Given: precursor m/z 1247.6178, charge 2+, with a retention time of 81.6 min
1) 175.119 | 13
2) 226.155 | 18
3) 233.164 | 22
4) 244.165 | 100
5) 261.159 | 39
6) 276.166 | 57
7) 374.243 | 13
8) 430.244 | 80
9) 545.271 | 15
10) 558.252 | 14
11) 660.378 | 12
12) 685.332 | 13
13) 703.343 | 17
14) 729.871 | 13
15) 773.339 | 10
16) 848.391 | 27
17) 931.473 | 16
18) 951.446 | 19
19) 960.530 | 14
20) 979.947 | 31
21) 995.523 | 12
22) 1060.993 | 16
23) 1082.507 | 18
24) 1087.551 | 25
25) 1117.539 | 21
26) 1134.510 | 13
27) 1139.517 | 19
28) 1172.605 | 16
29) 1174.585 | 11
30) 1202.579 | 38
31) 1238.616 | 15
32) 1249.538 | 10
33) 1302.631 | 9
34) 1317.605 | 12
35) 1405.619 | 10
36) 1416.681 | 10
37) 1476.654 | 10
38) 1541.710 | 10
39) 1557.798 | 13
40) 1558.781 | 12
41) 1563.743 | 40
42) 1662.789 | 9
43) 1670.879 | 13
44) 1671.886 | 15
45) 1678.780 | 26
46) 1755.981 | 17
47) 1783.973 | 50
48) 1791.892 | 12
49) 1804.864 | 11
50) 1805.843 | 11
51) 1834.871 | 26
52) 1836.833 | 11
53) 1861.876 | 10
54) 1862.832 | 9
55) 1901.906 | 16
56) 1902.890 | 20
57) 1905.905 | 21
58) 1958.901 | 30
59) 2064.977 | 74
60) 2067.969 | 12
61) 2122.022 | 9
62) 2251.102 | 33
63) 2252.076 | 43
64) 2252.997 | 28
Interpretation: FILSQAGVDFVDDRVESADWPK
Assignment confidence: 99%
Molecular formula: C113H168N28O36; Theoretical neutral mass: 2493.2176 Da; Backbone bonds with an ion: 14 of 21; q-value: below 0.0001; From protein: glutathione transferase (100115470, A0A7M7TEH3); Location: 20-41; Taxon: Nasonia vitripennis; Precursor neutral mass: 2493.221 Da; Order taken from the database: F1-I2, S4-Q5, G7-V8, R14-E16, S17-A18, P21-K22
Interpreted peaks: y2 244.165 | y3 430.244 | b19 2064.977 | y13 1563.743 | b2 261.159 | y10 1202.579 | b20 2251.102 | y16 1834.871 | y14 1678.780 | y9 1087.551 | a2 233.164 | y17 1905.905 | y20++ 1117.539 | y2-H2O 226.155 | y6 703.343 | y19++ 1060.993 | b9 931.473 | p-H2O++ 1238.616 | y4 545.271 | b3 374.243 | y6-H2O 685.332 | b16 1791.892 | b6 660.378 | y11 1317.605 | y12 1416.681 | b17-NH3 1861.876

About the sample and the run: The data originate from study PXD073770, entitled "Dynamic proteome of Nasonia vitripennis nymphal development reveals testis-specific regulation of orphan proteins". This sample is of Nasonia vitripennis origin. Digested with trypsin. The instrument was Q Exactive HF.